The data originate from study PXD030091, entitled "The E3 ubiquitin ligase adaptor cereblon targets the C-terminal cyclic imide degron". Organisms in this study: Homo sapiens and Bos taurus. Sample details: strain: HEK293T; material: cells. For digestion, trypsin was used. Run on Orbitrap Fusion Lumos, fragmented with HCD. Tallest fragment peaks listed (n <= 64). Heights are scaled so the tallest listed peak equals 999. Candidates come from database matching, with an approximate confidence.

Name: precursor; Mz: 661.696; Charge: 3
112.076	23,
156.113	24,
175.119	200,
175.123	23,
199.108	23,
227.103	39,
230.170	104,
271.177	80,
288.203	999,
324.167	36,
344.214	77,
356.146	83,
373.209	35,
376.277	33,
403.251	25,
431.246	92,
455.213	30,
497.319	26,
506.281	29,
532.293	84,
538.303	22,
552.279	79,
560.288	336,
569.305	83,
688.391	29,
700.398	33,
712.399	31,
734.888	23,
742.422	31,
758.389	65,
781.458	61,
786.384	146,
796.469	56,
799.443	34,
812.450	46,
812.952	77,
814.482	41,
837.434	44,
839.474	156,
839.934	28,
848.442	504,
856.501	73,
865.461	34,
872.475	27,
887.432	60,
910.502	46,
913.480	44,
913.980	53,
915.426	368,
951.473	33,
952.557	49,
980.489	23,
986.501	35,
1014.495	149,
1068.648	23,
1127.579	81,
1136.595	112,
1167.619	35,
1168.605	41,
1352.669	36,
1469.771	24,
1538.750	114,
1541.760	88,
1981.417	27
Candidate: (+229.16)-NSEPEEVIPSRLDIR (prob. 99%)
Modified residues: a TMT 6/10/11-plex tag on the N-terminus
Molecular formula: C82[13C]4H144N23[15N]O29
Theoretical neutral mass: 1982.0636 Da
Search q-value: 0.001
Measured neutral mass: 1982.066 Da
Residues the ladder does not order: P4-E5, P9-D13
Marked peaks:
175.119,y1
288.203,y2
856.501,y7
1068.648,y9
712.399,y12++
344.214,b1
431.246,b2
560.288,b3
786.384,b5
915.426,b6
1014.495,b7
1127.579,b8
848.442,b13++
271.177,y2-NH3
742.422,y6-NH3
839.474,y7-NH3
952.557,y8-NH3
839.934,b13-NH3++
403.251,a2
532.293,a3
758.389,a5
887.432,a6
986.501,a7
199.108,internal EP-CO
227.103,internal EP
356.146,internal EPE
455.213,internal PEEV
569.305,internal PSRLD
230.170,whole tag